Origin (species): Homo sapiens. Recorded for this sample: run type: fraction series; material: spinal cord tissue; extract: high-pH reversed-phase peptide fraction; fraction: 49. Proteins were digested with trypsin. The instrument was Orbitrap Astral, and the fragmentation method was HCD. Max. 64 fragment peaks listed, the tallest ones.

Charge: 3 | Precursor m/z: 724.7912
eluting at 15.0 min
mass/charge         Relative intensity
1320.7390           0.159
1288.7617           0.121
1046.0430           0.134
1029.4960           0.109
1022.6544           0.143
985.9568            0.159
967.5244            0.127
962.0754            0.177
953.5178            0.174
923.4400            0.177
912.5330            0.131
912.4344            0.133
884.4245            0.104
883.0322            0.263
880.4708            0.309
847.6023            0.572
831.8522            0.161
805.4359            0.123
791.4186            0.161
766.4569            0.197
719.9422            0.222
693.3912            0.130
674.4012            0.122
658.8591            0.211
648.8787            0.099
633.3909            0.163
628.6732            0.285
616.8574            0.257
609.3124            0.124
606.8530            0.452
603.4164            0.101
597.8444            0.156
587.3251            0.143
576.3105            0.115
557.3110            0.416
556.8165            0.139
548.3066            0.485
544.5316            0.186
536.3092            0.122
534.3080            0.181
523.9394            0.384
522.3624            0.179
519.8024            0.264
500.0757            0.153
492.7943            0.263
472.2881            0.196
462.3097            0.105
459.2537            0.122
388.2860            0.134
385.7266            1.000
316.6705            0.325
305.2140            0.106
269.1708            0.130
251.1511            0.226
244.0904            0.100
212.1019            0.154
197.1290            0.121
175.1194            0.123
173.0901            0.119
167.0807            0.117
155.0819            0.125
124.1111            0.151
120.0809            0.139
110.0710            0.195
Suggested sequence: no reliable match
Observed mass: 2171.352 Da